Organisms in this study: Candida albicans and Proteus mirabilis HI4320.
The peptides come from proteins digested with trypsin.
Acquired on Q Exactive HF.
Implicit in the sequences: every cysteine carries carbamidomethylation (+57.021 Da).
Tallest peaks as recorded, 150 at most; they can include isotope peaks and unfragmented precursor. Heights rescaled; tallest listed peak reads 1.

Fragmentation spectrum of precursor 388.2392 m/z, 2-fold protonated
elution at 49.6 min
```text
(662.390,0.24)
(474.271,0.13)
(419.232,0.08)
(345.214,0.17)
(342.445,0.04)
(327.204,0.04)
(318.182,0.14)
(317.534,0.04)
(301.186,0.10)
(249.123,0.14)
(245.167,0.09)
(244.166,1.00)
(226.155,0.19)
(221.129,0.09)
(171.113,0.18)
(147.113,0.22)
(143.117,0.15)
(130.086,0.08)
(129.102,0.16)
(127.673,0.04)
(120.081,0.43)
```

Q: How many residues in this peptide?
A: 7 residues.

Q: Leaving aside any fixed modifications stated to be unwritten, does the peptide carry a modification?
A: No modification to report.

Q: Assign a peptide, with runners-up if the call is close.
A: IGIFTPK
Assignment confidence: 99%

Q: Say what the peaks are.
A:
y_1 +K: 147.113
y_2 +P: 244.166
y_3 +T: 345.214
y_6 +GIF: 662.390
b_2 +IG: 171.113
y_1-18: 129.102
y_1-17: 130.086
y_2-18: 226.155
y_3-18: 327.204
y_4-18: 474.271
a_2: 143.117
internal-FT-28: 221.129
internal-FT: 249.123
internal-GIF: 318.182
internal-GIFT: 419.232
Imm-F: 120.081
y_2 isotope: 245.167

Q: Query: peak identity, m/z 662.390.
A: For m/z 662.390, the assignment is y_6: the last 6 residues (GIFTPK), charge 1+.